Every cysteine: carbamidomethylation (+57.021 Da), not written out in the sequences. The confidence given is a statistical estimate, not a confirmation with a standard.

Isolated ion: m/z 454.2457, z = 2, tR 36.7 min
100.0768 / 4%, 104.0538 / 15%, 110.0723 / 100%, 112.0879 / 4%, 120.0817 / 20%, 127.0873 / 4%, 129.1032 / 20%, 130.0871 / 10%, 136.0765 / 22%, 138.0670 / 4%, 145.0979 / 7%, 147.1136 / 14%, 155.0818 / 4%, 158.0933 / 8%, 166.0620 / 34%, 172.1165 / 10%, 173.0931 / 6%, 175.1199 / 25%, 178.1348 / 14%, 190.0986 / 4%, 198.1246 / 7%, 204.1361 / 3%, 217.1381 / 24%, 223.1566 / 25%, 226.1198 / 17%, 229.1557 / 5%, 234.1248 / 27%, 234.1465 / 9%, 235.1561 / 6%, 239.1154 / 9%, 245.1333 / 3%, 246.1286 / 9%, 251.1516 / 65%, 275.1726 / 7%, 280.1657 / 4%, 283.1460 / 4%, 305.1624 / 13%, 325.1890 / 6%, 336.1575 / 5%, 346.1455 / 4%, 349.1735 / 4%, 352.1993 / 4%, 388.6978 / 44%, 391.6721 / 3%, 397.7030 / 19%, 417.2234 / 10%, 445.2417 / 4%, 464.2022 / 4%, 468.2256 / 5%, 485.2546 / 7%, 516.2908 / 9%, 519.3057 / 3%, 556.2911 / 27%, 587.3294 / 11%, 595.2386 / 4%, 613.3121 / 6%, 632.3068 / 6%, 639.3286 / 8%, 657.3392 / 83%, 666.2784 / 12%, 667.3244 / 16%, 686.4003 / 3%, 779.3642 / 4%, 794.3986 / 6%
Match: LHTAYFR
Assignment confidence: 98%
Competing matches: none in contention
Modified residues: none | Formula: C43H62N12O10 | Monoisotopic mass: 906.4712 Da | Precursor mass error: +6.2 ppm | Source protein: Nuc2p (NUC2, Q5AH07) | Protein positions: 237-243 | Precursor neutral mass: 906.477 Da | Residues whose order the peaks leave open: Y5-F6
Explained peaks: Imm-H at 110.0723; y5 at 657.3392; b2 at 251.1516; y6-H2O(2+) at 388.6978; y4 at 556.2911; y1 at 175.1199; a2 at 223.1566; Imm-Y at 136.0765; Imm-F at 120.0817; y6(2+) at 397.7030; y2-NH3 at 305.1624; internal HT at 239.1154; y5-H2O at 639.3286; y1-NH3 at 158.0933; internal TA-CO at 145.0979; y3 at 485.2546; internal TA at 173.0931; y6 at 794.3986; y3-NH3 at 468.2256; internal TAY at 336.1575; b3 at 352.1993; Imm-R-NH3 at 112.0879; precursor-H2O(2+) at 445.2417; internal TA-H2O at 155.0818

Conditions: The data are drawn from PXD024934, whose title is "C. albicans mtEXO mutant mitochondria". The sample is from Candida albicans. Conditions of this sample: material: isolated mitochondria; extract: FASP trypsin digest. Proteins were subjected to digestion with trypsin. The measurements used LTQ Orbitrap Elite as the mass spectrometer and HCD for fragmentation.